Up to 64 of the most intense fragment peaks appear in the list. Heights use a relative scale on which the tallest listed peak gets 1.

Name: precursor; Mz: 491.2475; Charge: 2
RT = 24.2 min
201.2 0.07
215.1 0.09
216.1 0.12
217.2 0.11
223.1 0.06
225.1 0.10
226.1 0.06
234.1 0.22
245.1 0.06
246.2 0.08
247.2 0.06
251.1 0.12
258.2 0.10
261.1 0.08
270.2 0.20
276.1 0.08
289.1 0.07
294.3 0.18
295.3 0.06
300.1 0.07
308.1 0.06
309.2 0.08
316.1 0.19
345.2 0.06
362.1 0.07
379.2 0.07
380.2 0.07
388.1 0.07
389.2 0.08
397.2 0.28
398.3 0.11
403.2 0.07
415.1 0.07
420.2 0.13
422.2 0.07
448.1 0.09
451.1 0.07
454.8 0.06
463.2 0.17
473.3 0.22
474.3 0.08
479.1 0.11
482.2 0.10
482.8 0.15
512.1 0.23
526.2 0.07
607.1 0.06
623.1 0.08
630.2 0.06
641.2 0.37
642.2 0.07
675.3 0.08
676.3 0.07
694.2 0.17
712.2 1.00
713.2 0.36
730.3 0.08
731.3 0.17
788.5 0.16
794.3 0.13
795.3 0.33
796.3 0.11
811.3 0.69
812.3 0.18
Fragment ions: 234.1 [y2 +SK]; 397.2 [y3 +Y]; 512.1 [y4 +D]; 641.2 [y5 +E]; 712.2 [y6 +A]; 811.3 [y7 +V]; 270.2 [b3 +GLV]; 216.1 [y2-H2O]; 379.2 [y3-H2O]; 623.1 [y5-H2O]; 694.2 [y6-H2O]; 794.3 [y7-NH3]; 730.3 [b7-H2O]; 482.2 [p-H2O++]; 642.2 [y5 isotope]; 713.2 [y6 isotope]; 812.3 [y7 isotope]
Sequence: GLVAEDYSK
Posterior probability: 0.99
Modified residues: none; Monoisotopic mass: 980.4815 Da; Explained intensity: 48%; Bond coverage: 6 of 8; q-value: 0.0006; Residues the ladder does not order: G1-L2, S8-K9

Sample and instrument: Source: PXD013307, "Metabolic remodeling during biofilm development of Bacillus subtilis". The biological material was derived from Bacillus subtilis subsp. subtilis NCIB 3610 = ATCC 6051 = DSM 10. Sample details: strain: NCIB 3610; material: pellicle biofilm cells; time: 32 h. Digestion was done with trypsin. Ions fragmented via HCD. Fragments were measured at unit resolution, so match them within 0.5 m/z.